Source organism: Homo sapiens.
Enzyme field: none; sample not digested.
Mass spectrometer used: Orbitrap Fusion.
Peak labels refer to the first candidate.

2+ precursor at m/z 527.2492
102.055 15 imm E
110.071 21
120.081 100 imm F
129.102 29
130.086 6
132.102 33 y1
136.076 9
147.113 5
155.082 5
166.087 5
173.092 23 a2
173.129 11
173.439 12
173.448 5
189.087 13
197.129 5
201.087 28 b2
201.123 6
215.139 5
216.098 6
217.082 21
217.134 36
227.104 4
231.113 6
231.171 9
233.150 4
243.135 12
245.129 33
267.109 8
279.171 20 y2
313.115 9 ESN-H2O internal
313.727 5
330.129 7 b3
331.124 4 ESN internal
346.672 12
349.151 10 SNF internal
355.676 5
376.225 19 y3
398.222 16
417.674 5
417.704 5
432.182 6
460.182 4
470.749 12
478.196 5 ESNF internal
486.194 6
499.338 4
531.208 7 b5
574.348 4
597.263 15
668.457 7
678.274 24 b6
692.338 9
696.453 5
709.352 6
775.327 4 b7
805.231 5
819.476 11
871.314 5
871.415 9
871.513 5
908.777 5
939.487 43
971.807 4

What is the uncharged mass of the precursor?
First m/z − 1.00728, then × 2: 1052.484 Da.

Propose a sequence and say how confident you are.
AEESNFPFI
Conf.: confident

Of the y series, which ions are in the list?
y1, y2 and y3.

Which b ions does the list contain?
b2, b3, b5, b6 and b7.

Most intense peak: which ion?
m/z 120.081 is labelled imm F, which refers to the immonium ion of phenylalanine.

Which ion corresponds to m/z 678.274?
m/z 678.274 is identified as b6, representing the first 6 residues (AEESNF), charge 1+.